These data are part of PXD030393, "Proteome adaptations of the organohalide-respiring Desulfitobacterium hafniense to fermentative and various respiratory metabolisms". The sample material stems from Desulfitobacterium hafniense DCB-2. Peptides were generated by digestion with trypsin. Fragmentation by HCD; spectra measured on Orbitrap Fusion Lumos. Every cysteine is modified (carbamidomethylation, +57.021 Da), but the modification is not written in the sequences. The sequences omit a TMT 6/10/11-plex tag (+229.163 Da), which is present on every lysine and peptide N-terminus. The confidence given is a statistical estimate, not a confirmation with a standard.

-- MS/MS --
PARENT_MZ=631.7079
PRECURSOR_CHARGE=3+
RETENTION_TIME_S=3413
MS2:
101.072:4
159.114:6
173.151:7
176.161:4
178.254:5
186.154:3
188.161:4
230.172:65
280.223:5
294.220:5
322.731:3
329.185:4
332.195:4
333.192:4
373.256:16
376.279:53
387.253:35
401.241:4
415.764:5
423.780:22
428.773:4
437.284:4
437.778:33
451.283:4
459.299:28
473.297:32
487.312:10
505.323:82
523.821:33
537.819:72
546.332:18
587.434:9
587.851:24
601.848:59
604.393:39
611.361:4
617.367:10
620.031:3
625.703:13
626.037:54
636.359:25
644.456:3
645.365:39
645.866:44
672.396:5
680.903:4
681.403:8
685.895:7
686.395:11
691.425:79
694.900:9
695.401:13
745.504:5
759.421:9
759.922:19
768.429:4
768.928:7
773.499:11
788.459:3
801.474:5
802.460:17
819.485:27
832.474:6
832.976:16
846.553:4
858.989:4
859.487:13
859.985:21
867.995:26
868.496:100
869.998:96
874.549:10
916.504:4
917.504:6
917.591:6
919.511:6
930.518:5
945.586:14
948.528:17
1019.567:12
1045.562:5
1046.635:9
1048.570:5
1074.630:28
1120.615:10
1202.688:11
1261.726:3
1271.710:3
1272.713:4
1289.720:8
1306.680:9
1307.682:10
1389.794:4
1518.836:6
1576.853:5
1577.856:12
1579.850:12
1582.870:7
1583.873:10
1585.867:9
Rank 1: KGETAEQSVEK
Chance of being right: 0.99
Modified residues: only the fixed ones; Calculated mass: 1892.0823 Da; Matched intensity: 62%; Backbone bonds with an ion: 10 of 10; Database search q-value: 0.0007
Peak annotations: 376.279 -> y1; 505.323 -> y2; 604.393 -> y3; 691.425 -> y4; 819.485 -> y5; 948.528 -> y6; 1019.567 -> y7; 1120.615 -> y8; 1306.680 -> y10; 587.434 -> b1; 294.220 -> b1²⁺; 644.456 -> b2; 322.731 -> b2²⁺; 773.499 -> b3; 387.253 -> b3²⁺; 874.549 -> b4; 437.778 -> b4²⁺; 945.586 -> b5; 473.297 -> b5²⁺; 1074.630 -> b6; 537.819 -> b6²⁺; 1202.688 -> b7; 601.848 -> b7²⁺; 1289.720 -> b8; 645.365 -> b8²⁺; 694.900 -> b9²⁺; 759.421 -> b10²⁺; 487.312 -> y2-H2O; 801.474 -> y5-H2O; 802.460 -> y5-NH3; 401.241 -> y5-H2O²⁺; 930.518 -> y6-H2O; 428.773 -> b4-H2O²⁺; 1271.710 -> b8-H2O; 636.359 -> b8-H2O²⁺; 685.895 -> b9-H2O²⁺; 745.504 -> a3; 846.553 -> a4; 917.591 -> a5; 1046.635 -> a6; 1261.726 -> a8; 625.703 -> prec-H2O³⁺; 626.037 -> prec-NH3³⁺; 101.072 -> imm(Q); 230.172 -> whole tag; 645.866 -> b8²⁺ M+1; 686.395 -> b9-H2O²⁺ M+1; 695.401 -> b9²⁺ M+1; 1272.713 -> b8-H2O M+1; 1307.682 -> y10 M+1